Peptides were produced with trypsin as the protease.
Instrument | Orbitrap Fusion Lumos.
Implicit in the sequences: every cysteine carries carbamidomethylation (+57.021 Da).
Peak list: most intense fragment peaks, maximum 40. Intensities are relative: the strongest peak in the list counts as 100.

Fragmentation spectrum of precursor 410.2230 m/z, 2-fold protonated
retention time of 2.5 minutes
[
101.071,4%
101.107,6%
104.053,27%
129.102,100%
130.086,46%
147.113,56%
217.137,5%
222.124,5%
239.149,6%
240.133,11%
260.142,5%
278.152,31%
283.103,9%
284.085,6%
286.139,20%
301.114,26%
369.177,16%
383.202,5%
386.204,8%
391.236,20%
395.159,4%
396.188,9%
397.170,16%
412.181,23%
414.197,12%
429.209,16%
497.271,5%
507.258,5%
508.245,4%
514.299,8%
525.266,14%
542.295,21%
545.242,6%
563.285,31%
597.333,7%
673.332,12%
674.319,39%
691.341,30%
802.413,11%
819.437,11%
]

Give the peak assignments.
147.113 = y1 +K, 278.152 = y2 +M, 391.236 = y3 +L, 563.285 = y5 +GD, 691.341 = y6 +Q, 429.209 = b4, 542.295 = b5 +L, 673.332 = b6 +M, 129.102 = y1-H2O, 130.086 = y1-NH3, 260.142 = y2-H2O, 674.319 = y6-NH3, 239.149 = b2-H2O, 240.133 = b2-NH3, 412.181 = b4-NH3, 525.266 = b5-NH3, 101.107 = a1, 514.299 = a5, 819.437 = p, 286.139 = int. GDL, 301.114 = int. QGD, 414.197 = int. QGDL, 101.071 = Imm-Q, 104.053 = Imm-M

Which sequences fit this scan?
KQGDLMK (secure, 99%)

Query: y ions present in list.
y1, y2, y3, y5 and y6.

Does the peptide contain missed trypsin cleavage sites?
Yes, 1; the enzyme did not cut after K1.

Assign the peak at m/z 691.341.
You are looking at y6 at m/z 691.341, which corresponds to the last 6 residues (QGDLMK), charge 1+.